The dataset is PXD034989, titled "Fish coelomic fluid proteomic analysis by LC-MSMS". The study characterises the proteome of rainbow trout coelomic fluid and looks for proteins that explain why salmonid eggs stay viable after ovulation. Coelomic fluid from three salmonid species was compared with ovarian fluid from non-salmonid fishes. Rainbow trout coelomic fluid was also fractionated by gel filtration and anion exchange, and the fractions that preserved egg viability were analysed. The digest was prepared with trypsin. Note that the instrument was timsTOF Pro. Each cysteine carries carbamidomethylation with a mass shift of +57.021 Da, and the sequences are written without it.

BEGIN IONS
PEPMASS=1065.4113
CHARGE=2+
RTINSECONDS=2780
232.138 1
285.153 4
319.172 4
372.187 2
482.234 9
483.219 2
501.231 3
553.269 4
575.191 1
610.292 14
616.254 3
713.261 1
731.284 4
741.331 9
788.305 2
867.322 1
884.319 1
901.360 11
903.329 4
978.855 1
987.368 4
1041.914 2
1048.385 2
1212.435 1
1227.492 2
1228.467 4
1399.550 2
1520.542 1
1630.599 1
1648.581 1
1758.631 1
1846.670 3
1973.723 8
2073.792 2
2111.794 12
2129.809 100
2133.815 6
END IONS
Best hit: GVQSEDDGDYYCMGAYSGR
Reliability: 99%
Precursor mass error: -1.0 ppm | Share of listed intensity explained: 86% | Bond coverage: 15 of 18 | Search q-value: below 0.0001 | Precursor neutral mass: 2128.808 Da | Stretches of unproven order: G1-V2, G18-R19
Annotated peaks:
2129.81: precursor
610.29: y6
901.36: y8
482.23: y4
741.33: y7
1973.72: y17
903.33: b9
731.28: b7
987.37: y17^2+
553.27: y5
319.17: y3
285.15: b3
501.23: b5
616.25: b6
1048.39: b10-H2O
1227.49: y10
483.22: b5-H2O
372.19: b4
788.31: b8
1399.55: y12
713.26: b7-H2O
1648.58: b15
1758.63: y15
978.86: y17-NH3^2+
232.14: y2
1630.60: b15-H2O
1212.44: b11-NH3
1520.54: b13